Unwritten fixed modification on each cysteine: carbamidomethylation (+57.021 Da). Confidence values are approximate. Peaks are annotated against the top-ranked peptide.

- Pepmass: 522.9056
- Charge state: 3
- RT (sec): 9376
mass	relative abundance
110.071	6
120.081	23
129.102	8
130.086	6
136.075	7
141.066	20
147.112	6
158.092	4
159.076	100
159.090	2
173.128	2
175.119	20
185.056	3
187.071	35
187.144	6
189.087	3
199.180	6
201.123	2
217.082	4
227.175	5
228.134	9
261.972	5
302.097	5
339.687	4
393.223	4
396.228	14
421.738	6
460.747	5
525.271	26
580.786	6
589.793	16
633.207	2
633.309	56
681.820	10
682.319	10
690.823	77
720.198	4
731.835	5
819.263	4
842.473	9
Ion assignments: 120.081 -> imm. F; 158.092 -> y1-NH3; 159.076 -> a2; 175.119 -> y1; 187.071 -> b2; 189.087 -> internal SE-CO; 217.082 -> internal SE; 302.097 -> b3; 339.687 -> y5^2; 393.223 -> y3; 396.228 -> y6^2; 460.747 -> y7^2; 525.271 -> y8^2; 580.786 -> y9-H2O^2; 589.793 -> y9^2; 633.309 -> y10^2; 681.820 -> y11-H2O^2; 682.319 -> y11-H2O^2+i; 690.823 -> y11^2
Shortlist: {"DADSEEEIREAFR": "confident, 99%"}
PTMs: none; Calculated monoisotopic mass: 1565.6958 Da; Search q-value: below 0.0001; Precursor neutral mass: 1565.695 Da

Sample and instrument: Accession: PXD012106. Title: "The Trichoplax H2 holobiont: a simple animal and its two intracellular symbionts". Sampled organism(s): Trichoplax sp. H2. Conditions of this sample: material: whole animals. Proteolysis was carried out with trypsin. Peptides were fragmented with HCD and the spectra were recorded on Q Exactive.